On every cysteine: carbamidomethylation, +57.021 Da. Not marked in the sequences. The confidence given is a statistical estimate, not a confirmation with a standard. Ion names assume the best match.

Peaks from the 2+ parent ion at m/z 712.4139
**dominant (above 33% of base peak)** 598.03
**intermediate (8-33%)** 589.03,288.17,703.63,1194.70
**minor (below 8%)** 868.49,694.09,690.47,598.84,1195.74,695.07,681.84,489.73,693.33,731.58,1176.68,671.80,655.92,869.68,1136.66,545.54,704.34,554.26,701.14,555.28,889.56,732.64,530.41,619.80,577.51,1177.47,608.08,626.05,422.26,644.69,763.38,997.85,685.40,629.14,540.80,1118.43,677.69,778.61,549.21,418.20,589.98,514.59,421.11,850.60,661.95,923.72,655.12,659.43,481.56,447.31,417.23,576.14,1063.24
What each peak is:
mz,ion
288.17,y2 +LR
545.54,y4 +KE
731.58,y6 +SV
868.49,y7 +H
1194.70,y10 +PTQ
598.03,y10++
693.33,b6
1136.66,b10
1176.68,y10-H2O
589.03,y10-H2O++
703.63,prec-H2O++
732.64,y6 isotope
869.68,y7 isotope
1195.74,y10 isotope
Match: TKPTQHSVKELR - almost certain
PTMs: none; Molecular formula: C61H106N20O19; Calculated monoisotopic mass: 1422.7943 Da; Matched intensity: 67%; Cleavages seen: 5 of 11; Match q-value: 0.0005; Measured neutral mass: 1422.813 Da

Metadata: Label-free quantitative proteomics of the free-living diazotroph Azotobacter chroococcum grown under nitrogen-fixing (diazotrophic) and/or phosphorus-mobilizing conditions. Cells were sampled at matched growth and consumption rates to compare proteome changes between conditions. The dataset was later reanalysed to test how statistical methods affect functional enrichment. The sample: organism: Azotobacter chroococcum; strain: NCIMB 8003; material: cells. Cleaved with trypsin. Mass spectrometer Orbitrap Fusion, fragmentation CID. Low-resolution MS/MS; allow 0.5 m/z on fragment masses.